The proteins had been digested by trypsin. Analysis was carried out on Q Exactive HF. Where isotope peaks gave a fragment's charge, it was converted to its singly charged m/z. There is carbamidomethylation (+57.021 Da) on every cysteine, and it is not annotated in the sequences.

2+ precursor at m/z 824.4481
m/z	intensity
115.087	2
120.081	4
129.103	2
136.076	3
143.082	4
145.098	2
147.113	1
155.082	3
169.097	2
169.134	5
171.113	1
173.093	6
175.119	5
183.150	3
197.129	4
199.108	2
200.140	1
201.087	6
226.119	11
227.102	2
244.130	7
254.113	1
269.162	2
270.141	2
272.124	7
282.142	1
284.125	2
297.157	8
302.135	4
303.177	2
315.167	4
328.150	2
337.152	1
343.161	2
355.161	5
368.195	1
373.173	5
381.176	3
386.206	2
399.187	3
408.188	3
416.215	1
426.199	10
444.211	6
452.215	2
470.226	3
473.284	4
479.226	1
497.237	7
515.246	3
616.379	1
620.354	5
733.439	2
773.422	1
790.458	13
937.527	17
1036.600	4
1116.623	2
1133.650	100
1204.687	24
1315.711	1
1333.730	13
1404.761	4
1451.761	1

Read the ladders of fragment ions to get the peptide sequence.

Converting the precursor at m/z 824.4481 (2+) to neutral mass gives 1646.882 Da.

We read the y series from the C-terminus, starting from water plus a proton (19.018):
y1 175.119: +156.101 = R
y2 303.177: +128.058 = Q
y4 473.284: +170.107 = a mass that would fit A + V, or G + L/I
y5 620.354: +147.070 = F
y6 733.439: +113.085 = L/I
y7 790.458: +57.019 = G
y8 937.527: +147.069 = F
y9 1036.600: +99.073 = V
y10 1133.650: +97.050 = P
y11 1204.687: +71.037 = A
y12 1333.730: +129.043 = E
y13 1404.761: +71.031 = A
Step from the last y ion to MH+: 243.13 = a mass that would fit D + K, or R + S

The b ions, taken from the N-terminus, build up from a proton (1.007):
b2 143.082: +142.075 = maybe A + A
b3 244.130: +101.048 = T
b4 315.167: +71.037 = A
b5 444.211: +129.044 = E
b6 515.246: +71.035 = A

Result: <142.075>TAEAPVFGLF<170.107>QR, incomplete where a mass is shown. L = Leu or Ile.

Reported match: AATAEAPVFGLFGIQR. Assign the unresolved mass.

142.075 Da is AA, whose residues add up to 142.074.
170.107 Da is GI, whose residues add up to 170.106.
The peptide's calculated mass is 1646.878 Da.

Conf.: near certain
Labelled peaks:
115.087 → a2
120.081 → F immonium
143.082 → b2
145.098 → int(AT-CO)
155.082 → int(AT-H2O)
169.097 → int(AP)
169.134 → int(PV-CO)
171.113 → int(GL)
173.093 → int(AT)
175.119 → y1
197.129 → int(PV)
201.087 → int(AE)
226.119 → b3-H2O
244.130 → b3
254.113 → int(AEA-H2O)
272.124 → int(AEA)
284.125 → int(TAE-H2O)
297.157 → b4-H2O
302.135 → int(TAE)
303.177 → y2
315.167 → b4
373.173 → int(ATAE)
416.215 → a5
426.199 → b5-H2O
444.211 → b5
473.284 → y4
497.237 → b6-H2O
515.246 → b6
620.354 → y5
733.439 → y6
790.458 → y7
937.527 → y8
1036.600 → y9
1116.623 → y10-NH3
1133.650 → y10
1204.687 → y11
1315.711 → y12-H2O
1333.730 → y12
1404.761 → y13